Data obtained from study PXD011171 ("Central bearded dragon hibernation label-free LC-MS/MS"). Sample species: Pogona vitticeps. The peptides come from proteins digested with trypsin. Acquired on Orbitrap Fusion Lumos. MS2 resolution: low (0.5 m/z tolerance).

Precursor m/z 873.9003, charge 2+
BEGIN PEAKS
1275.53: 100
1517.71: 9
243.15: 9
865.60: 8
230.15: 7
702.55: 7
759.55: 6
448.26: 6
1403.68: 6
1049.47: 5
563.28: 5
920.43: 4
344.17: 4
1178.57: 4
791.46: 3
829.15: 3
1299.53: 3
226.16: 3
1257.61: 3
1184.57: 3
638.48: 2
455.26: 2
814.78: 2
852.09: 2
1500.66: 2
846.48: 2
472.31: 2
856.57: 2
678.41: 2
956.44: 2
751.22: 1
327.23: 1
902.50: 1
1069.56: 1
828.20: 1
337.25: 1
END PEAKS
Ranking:
1. TQNKPEEELDDWSR (confident)
Modifications: none | Calculated monoisotopic mass: 1745.7857 Da | Mass error: +0.2 ppm | Matched intensity: 83% | Bond coverage: 10 of 13 | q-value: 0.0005 | Protein's organism: Pogona vitticeps | Observed mass: 1745.786 Da
Fragment assignments: 448.26 is y3 | 563.28 is y4 | 791.46 is y6 | 920.43 is y7 | 1049.47 is y8 | 1178.57 is y9 | 1275.53 is y10 | 638.48 is y10++ | 1403.68 is y11 | 702.55 is y11++ | 1517.71 is y12 | 759.55 is y12++ | 230.15 is b2 | 344.17 is b3 | 472.31 is b4 | 956.44 is b8 | 1069.56 is b9 | 1184.57 is b10 | 1299.53 is b11 | 902.50 is y7-H2O | 1257.61 is y10-H2O | 1500.66 is y12-NH3 | 327.23 is b3-NH3 | 455.26 is b4-NH3